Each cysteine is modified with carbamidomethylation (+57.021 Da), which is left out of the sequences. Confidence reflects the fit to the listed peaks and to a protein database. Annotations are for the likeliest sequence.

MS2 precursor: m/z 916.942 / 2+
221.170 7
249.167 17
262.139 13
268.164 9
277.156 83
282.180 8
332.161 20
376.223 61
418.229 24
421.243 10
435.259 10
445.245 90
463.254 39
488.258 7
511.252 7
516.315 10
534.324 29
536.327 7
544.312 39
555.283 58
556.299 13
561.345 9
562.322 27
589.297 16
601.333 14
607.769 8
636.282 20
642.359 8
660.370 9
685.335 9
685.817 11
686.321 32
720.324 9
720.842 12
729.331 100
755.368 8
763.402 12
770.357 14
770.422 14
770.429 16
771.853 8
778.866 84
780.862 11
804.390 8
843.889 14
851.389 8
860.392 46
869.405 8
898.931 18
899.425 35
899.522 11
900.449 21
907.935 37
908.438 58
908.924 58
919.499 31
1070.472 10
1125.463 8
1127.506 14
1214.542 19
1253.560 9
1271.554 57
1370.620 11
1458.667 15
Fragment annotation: [(262.139, "y2"), (418.229, "y4"), (555.283, "y5"), (755.368, "y7"), (869.405, "y8"), (1070.472, "y10"), (1127.506, "y11"), (1214.542, "y12"), (607.769, "y12²⁺"), (1271.554, "y13"), (636.282, "y13²⁺"), (1370.620, "y14"), (685.817, "y14²⁺"), (729.331, "y15²⁺"), (778.866, "y16²⁺"), (860.392, "y17²⁺"), (277.156, "b2"), (376.223, "b3"), (463.254, "b4"), (562.322, "b5"), (763.402, "b8"), (843.889, "b17²⁺"), (851.389, "y8-H2O"), (1253.560, "y13-H2O"), (720.324, "y15-H2O²⁺"), (770.357, "y16-NH3²⁺"), (445.245, "b4-H2O"), (544.312, "b5-H2O"), (601.333, "b6-H2O"), (435.259, "a4"), (534.324, "a5"), (907.935, "precursor-H2O²⁺"), (908.438, "precursor-NH3²⁺")]
Match: IYVSVGSGSNNAEHGVDK - secure
Modified residues: none
Molecular formula: C77H121N23O29
Bonds covered: 14 of 17
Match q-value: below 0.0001
Observed mass: 1831.869 Da
Order not fixed by the main ion series: S9-N10, A12-E13, G15-V16

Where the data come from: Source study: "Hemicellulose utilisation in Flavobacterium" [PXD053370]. Taxon: Flavobacterium sp. F52. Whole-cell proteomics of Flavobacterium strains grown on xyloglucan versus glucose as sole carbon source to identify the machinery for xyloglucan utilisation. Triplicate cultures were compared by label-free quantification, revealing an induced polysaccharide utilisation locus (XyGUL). Conditions of this sample: strain: DSM2064 (UW101); material: whole cells; medium: minimal A medium with xyloglucan. Digestion of the proteins employed trypsin. Instrument = Orbitrap Fusion.